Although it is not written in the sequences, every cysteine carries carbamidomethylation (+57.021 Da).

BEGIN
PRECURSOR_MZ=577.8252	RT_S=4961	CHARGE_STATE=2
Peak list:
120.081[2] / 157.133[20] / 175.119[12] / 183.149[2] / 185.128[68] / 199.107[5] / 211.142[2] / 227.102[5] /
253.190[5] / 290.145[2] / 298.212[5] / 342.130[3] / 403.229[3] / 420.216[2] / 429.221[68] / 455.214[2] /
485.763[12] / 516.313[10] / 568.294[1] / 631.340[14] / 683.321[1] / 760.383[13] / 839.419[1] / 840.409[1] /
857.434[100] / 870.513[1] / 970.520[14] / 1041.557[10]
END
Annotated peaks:
175.119	y1 +R
290.145	y2 +D
403.229	y3 +L
516.313	y4 +L
631.340	y5 +D
760.383	y6 +E
857.434	y7 +P
429.221	y7++
970.520	y8 +L
485.763	y8++
1041.557	y9 +A
185.128	b2 +IA
298.212	b3 +L
839.419	y7-H2O
840.409	y7-NH3
420.216	y7-H2O++
157.133	a2
183.149	internal LP-CO
199.107	internal PE-CO
211.142	internal LP
227.102	internal PE
342.130	internal PED
455.214	internal LPED
568.294	internal PEDLL
683.321	internal PEDLLD
Candidate sequences:
- IALPEDLLDR	0.99
Modified residues: none
Elemental formula: C51H87N13O17
Monoisotopic mass: 1153.6343 Da
Bonds covered: 9 of 9
Protein match: Lipoxygenase (AXG93_2381s1250, A0A176VNA9)
Position in protein: 696-705
Observed mass: 1153.636 Da
Residues whose order the peaks leave open: none

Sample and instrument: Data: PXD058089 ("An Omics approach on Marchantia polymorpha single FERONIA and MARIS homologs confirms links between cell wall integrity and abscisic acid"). The material is from Marchantia polymorpha. Digestion enzyme: trypsin. Which instrument and fragmentation? Q Exactive Plus and HCD.